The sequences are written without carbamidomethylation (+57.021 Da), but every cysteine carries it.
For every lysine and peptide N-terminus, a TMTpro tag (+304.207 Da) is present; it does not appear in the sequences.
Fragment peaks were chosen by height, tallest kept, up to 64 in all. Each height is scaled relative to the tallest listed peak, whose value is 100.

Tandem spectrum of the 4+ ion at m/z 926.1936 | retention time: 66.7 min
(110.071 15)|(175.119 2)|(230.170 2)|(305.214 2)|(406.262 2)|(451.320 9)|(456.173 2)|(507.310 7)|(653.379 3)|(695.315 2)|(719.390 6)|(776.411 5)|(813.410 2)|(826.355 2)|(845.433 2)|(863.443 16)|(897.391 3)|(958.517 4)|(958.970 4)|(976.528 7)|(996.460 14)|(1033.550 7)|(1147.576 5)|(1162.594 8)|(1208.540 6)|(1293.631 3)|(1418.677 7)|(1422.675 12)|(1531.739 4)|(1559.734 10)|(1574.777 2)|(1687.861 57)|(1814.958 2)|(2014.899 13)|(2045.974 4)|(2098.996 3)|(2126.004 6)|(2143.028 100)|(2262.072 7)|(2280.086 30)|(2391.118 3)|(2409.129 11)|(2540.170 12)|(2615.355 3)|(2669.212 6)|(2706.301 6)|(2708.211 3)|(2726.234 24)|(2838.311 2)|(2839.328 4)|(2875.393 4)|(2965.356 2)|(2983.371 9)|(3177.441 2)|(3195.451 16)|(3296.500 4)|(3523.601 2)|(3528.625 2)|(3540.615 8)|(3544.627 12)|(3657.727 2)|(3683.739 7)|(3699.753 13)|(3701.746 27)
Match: TTPDGSIGEMEHPENDLRPLPDVAMTGTCTR, high, 99%
Modified residues: only the fixed ones; Chemical formula: C147[13C]7H250N42[15N]2O55S3; Intensity explained: 86%; Cleavages seen: 22 of 30; Neutral mass: 3700.745 Da; Stretches of unproven order: P3-D4, N15-D16, P19-L20, P21-D22, T26-T30
Explained peaks: 110.071 [Imm-H]; 175.119 [y1]; 305.214 [tag ion]; 406.262 [b1]; 456.173 [internal-PEND]; 507.310 [b2]; 695.315 [y6]; 719.390 [b4]; 776.411 [b5]; 826.355 [y7]; 845.433 [b6-H2O]; 863.443 [b6]; 897.391 [y8]; 958.517 [b7-H2O]; 958.970 [y17++]; 976.528 [b7]; 996.460 [y9]; 1033.550 [b8]; 1162.594 [b9]; 1208.540 [y11]; 1293.631 [b10]; 1418.677 [y13]; 1422.675 [b11]; 1531.739 [a12]; 1559.734 [b12]; 1574.777 [y14]; 1687.861 [y15]; 2014.899 [b16]; 2045.974 [y18]; 2126.004 [y19-NH3]; 2143.028 [y19]; 2262.072 [y20-H2O]; 2280.086 [y20]; 2391.118 [y21-H2O]; 2409.129 [y21]; 2540.170 [y22]; 2669.212 [y23]; 2706.301 [b22]; 2708.211 [y24-H2O]; 2726.234 [y24]; 2839.328 [y25]; 2965.356 [y27-H2O]; 2983.371 [y27]; 3177.441 [y29-H2O]; 3195.451 [y29]; 3296.500 [y30]; 3701.746 [precursor]

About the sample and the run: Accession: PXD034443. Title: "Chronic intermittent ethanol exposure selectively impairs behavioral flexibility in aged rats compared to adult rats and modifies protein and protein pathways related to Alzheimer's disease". In terms of species, the sample is from Rattus norvegicus. The sample: material: hippocampus; time: young adult (8 weeks old at start); tmt mix: ethanol gavage and water gavage rats; fraction: 13. The enzyme used for digestion was trypsin. The mass spectrometer used for acquisition was Q Exactive HF.